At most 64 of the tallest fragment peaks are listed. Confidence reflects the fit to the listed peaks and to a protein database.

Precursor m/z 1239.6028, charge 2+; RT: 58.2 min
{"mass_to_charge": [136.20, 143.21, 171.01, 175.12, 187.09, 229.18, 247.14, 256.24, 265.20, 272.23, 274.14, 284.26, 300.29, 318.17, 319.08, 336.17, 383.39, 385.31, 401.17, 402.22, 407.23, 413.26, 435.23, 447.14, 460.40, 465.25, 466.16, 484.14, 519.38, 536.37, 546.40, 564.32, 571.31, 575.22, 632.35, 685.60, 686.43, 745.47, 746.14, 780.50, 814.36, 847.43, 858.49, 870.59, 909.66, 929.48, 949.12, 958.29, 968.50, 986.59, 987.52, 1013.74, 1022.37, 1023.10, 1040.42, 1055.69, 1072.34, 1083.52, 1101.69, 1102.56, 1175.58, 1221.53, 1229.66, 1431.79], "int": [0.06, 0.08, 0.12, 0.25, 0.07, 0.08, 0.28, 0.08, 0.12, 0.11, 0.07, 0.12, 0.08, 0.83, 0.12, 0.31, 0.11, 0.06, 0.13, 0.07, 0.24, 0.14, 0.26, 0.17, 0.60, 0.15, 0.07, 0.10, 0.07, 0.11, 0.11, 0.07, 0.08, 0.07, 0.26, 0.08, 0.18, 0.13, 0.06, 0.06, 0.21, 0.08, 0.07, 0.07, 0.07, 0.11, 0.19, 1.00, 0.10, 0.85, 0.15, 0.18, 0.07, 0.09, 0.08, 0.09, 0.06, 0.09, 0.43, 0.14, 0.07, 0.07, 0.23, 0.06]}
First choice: YTAVEPGEEASDKN(+0.98)GALLGDSVVR - very high
Calculated monoisotopic mass: 2477.1922 Da | Precursor mass error: -0.5 ppm | Explained intensity: 72% | Backbone bonds with an ion: 18 of 23 | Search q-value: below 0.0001 | Neutral mass: 2477.191 Da
Labelled peaks: 175.12 y1, 274.14 y2, 460.40 y4, 575.22 y5, 632.35 y6, 745.47 y7, 858.49 y8, 929.48 y9, 986.59 y10, 1101.69 y11, 1229.66 y12, 1431.79 y14, 909.66 y18++, 958.29 y19++, 1072.34 y21++, 265.20 b2, 336.17 b3, 435.23 b4, 564.32 b5, 847.43 b8, 256.24 y2-H2O, 968.50 y10-H2O, 1083.52 y11-H2O, 949.12 y19-H2O++, 1013.74 y20-H2O++, 247.14 b2-H2O, 318.17 b3-H2O, 546.40 b5-H2O, 407.23 a4, 536.37 a5, 1221.53 a12, 987.52 y10 isotope, 1102.56 y11 isotope

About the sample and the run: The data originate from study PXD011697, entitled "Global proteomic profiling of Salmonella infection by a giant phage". Sample conditions: organism: Salmonella enterica serovar Typhimurium; material: cells; medium: M9CA medium with glucose. The proteins had been digested by trypsin. Measurements were performed with Orbitrap Fusion Lumos as the instrument. Fragments were measured at unit resolution, so match them within 0.5 m/z.